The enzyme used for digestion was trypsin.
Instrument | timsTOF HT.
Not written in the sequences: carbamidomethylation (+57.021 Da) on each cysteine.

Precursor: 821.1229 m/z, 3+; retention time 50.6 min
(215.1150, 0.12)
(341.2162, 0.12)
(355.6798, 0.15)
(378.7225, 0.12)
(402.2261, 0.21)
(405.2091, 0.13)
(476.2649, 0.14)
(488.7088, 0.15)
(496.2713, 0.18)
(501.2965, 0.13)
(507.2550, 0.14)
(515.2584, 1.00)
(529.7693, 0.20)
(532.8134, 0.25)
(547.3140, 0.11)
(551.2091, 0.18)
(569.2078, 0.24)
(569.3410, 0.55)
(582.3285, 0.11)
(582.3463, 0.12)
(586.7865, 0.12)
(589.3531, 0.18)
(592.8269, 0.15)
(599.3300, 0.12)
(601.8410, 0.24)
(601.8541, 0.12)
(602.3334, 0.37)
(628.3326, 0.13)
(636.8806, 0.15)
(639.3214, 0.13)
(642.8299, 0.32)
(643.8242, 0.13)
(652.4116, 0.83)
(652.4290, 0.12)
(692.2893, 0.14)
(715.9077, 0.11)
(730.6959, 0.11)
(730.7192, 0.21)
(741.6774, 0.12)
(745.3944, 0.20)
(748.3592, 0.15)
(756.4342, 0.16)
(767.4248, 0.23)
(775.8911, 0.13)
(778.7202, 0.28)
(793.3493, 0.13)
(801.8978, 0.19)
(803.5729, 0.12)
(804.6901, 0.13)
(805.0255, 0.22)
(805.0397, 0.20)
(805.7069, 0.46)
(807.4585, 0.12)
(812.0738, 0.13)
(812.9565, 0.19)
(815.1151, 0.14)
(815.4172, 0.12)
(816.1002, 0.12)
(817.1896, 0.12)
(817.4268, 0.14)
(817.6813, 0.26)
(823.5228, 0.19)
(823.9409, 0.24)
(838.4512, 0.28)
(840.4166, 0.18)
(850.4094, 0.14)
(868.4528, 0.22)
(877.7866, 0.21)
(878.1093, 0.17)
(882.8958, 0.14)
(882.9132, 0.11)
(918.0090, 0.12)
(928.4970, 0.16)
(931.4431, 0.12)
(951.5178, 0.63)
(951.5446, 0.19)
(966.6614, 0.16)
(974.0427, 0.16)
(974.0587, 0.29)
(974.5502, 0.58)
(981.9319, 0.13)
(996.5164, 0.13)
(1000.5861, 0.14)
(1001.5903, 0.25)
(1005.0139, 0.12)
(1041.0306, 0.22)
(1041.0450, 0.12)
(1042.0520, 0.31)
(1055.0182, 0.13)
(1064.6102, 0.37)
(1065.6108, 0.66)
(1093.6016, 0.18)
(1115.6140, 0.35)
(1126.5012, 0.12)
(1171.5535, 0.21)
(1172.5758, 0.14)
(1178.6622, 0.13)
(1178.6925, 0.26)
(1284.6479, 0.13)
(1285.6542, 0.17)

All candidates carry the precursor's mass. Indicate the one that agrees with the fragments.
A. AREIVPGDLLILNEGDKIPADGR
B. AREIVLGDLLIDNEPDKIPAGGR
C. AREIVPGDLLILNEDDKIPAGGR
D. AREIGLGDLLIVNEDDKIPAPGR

A, i.e. AREIVPGDLLILNEGDKIPADGR.

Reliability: very high
Interpreted peaks:
515.2584,y5
628.3326,y6 +I
756.4342,y7 +K
378.7225,y7 2+
928.4970,y9 +GD
1171.5535,y11 +NE
1284.6479,y12 +L
642.8299,y12 2+
569.3410,b5
838.4512,b8 +PGD
951.5178,b9 +L
476.2649,b9 2+
1064.6102,b10 +L
532.8134,b10 2+
589.3531,b11 2+ +I
767.4248,b14 2+ +LNE
974.0427,b18 2+
1115.6140,b21 2+ +PAD
215.1150,y2-NH3
636.8806,b12-H2O 2+
815.1151,precursor-H2O 3+
341.2162,int(ILN)
1285.6542,y12 isotope